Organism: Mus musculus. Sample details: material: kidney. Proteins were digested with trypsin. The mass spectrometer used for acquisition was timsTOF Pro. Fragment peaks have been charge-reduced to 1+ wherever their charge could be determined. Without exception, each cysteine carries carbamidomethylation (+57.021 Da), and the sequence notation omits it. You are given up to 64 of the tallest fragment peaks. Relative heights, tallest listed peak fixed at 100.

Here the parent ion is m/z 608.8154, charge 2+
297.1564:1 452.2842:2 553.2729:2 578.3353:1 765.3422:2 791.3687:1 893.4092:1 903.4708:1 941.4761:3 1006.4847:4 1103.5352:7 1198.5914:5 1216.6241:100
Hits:
  LPLQCK[hydroxyisobutyryl]DEK (40%)
Precursor neutral mass: 1215.616 Da
Peak identities: 452.28 -> b4, 765.34 -> y5, 893.41 -> y6, 941.48 -> b7, 1006.48 -> y7, 1103.54 -> y8, 1216.62 -> prec